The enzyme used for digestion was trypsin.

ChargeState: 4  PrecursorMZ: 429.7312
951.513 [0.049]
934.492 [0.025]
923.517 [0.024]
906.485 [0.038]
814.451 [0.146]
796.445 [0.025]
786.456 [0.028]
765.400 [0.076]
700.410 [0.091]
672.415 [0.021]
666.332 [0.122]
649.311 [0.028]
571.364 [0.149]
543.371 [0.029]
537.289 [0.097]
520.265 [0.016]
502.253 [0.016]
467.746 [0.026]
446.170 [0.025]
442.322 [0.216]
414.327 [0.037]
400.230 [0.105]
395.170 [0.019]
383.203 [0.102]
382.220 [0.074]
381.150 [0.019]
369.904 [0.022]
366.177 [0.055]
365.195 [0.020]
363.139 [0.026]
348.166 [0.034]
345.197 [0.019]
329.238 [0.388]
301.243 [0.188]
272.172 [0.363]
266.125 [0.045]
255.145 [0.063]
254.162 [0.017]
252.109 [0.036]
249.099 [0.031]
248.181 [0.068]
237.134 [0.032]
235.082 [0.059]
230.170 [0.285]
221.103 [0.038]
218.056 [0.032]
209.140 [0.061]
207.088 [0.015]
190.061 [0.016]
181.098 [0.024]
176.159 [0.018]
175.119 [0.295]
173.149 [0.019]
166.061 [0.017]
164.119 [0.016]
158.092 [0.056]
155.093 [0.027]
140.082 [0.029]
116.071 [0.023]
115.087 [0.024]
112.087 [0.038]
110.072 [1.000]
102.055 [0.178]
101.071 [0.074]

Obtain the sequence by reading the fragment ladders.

Precursor m/z = 429.7312, charge = 4+, neutral mass = 1714.896 Da.

y series, reading in from the C-terminus, initial value water plus a proton (19.018):
y1 175.119: +156.101 = R
y2 272.172: +97.053 = P
y3 400.230: +128.058 = Q
y4 537.289: +137.059 = H
y5 666.332: +129.043 = E
y6 765.400: +99.068 = V
From the last y ion to the whole peptide (MH+): 950.50 = a gap (residues unknown)

b series (read from the N-terminus; start 1.007, a proton):
b1 329.238: +328.231 = V with the terminal +229.16
b2 442.322: +113.084 = L/I
b3 571.364: +129.042 = E
b4 700.410: +129.046 = E
b5 814.451: +114.041 = N
b6 951.513: +137.062 = H

So the match is [TMT6plex]-VLEENHVEHQPR, and its mass works out to 1714.895 Da. Caveat: nothing in these steps tells L from I.

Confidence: firm
Fragment ions:
- 110.072: imm(H)
- 329.238: b1
- 272.172: y2
- 175.119: y1
- 230.170: intact tag
- 442.322: b2
- 301.243: a1
- 102.055: imm(E)
- 571.364: b3
- 814.451: b5
- 666.332: y5
- 400.230: y3
- 383.203: y6++
- 537.289: y4
- 700.410: b4
- 765.400: y6
- 101.071: imm(Q)
- 382.220: y3-H2O
- 255.145: y2-NH3
- 209.140: int. HV-CO
- 158.092: y1-NH3
- 366.177: int. HVE
- 951.513: b6
- 266.125: int. HQ
- 112.087: imm(R-NH3)
- 414.327: a2
- 252.109: int. NH
- 348.166: int. HVE-H2O
- 237.134: int. HV
- 543.371: a3
- 649.311: y5-NH3
- 786.456: a5
- 467.746: b6-NH3++
- 363.139: int. ENH-H2O
- 796.445: b5-H2O
- 934.492: b6-NH3
- 923.517: a6
- 672.415: a4
- 395.170: int. EHQ
- 381.150: int. ENH
- 254.162: y2-H2O
- 520.265: y4-NH3